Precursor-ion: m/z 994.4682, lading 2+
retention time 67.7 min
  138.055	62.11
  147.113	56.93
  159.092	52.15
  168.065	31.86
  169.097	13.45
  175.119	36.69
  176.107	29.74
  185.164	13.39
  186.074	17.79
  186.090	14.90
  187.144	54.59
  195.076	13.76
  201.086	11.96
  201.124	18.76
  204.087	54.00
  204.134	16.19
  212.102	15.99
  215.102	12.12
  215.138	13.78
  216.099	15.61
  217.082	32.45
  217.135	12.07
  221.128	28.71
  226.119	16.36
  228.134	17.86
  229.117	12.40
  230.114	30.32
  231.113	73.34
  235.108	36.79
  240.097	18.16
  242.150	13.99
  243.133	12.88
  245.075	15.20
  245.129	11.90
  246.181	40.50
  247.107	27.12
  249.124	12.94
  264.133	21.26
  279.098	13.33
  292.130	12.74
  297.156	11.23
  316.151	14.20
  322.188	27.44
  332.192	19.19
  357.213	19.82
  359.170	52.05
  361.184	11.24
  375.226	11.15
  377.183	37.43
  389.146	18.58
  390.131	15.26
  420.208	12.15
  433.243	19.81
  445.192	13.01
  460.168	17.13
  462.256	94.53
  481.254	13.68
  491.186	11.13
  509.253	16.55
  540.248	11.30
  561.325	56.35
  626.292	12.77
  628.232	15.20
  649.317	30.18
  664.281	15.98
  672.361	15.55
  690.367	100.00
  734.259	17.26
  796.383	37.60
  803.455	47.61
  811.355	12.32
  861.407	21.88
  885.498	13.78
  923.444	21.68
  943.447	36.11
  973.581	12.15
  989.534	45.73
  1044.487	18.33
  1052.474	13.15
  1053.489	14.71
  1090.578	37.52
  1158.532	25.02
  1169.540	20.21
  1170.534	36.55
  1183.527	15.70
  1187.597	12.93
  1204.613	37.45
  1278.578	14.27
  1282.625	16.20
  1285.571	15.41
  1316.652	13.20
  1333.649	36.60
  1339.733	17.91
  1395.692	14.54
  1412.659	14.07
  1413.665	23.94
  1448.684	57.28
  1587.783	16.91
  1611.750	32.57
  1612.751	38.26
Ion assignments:
147.113  y1
159.092  imm W
221.128  a2
231.113  b2-H2O
246.181  y2
249.124  b2
316.151  int(EVS)
357.213  y3-H2O
359.170  b3-H2O
375.226  y3
377.183  b3
445.192  int(EVSE)
460.168  int(DENT)
462.256  y4
540.248  b4
561.325  y5
672.361  y6-H2O
690.367  y6
803.455  y7
861.407  y14-H2O++
989.534  y8
1090.578  y9
1187.597  y10-NH3
1204.613  y10
1316.652  y11-NH3
1333.649  y11
1448.684  y12
1611.750  y13
1612.751  y13 isotope
Possible identities:
1. FTQYDENTWIEVSEVK, almost certain, 99%
PTMs: none | Elemental formula: C90H130N20O31 | Mass error: +0.4 ppm | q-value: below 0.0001 | Observed mass: 1986.922 Da | Residues the ladder does not order: F1-T2

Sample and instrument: Sampled organism(s): Ovis aries. Recorded for this sample: strain: hair sheep. The proteins underwent trypsin digestion. Spectra were acquired on Q Exactive Plus.